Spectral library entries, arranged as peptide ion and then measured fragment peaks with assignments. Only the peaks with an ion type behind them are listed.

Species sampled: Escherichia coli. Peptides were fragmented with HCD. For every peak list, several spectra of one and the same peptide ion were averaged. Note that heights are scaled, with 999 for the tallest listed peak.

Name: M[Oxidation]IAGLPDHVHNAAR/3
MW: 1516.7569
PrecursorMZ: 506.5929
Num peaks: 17
104.053 246 imm(M)
110.072 340 imm(H)
175.119 317 y1
233.131 999 a2
261.125 212 b2
332.164 136 b3
350.145 112 internal PDH
402.714 334 y7++
431.237 154 y4
499.749 177 y9-H2O++
508.754 986 y9++
568.294 600 y5
593.806 178 y11++
629.325 479 y12++
667.362 238 y6
804.422 143 y7
1016.500 280 y9
Match probability: 0.99

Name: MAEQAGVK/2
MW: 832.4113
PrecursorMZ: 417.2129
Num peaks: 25
101.071 128 imm(Q)
102.055 69 imm(E)
104.053 999 imm(M)
129.066 60 internal AG
129.102 376 y1-H2O
130.087 239 y1-NH3
147.113 593 y1
157.097 65 internal GV
173.092 94 internal AE-CO
175.090 685 a2
200.103 84 internal QA
201.087 112 internal AE
203.085 206 b2
240.098 137 internal EQ-H2O
246.182 185 y2
257.125 72 internal QAG
258.109 114 internal EQ
303.203 322 y3
374.240 375 y4
386.167 86 internal EQAG
485.275 148 y5-NH3
502.299 170 y5
613.332 114 y6-H2O
631.342 343 y6
702.378 613 y7
Match probability: 0.99

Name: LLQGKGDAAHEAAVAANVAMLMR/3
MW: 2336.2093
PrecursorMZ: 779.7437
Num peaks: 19
175.119 282 y1
199.180 448 a2
227.175 234 b2
496.274 161 b10++
560.790 564 b11++
596.308 712 b12++
621.320 296 y5
631.827 819 b13++
681.362 233 b14++
834.431 357 y7
854.473 218 b9
905.470 616 y8
976.505 999 y9
991.997 258 y20++
1047.518 220 y21-NH3++
1075.573 500 y10
1146.610 406 y11
1217.648 445 y12
1346.689 225 y13
Match probability: 0.99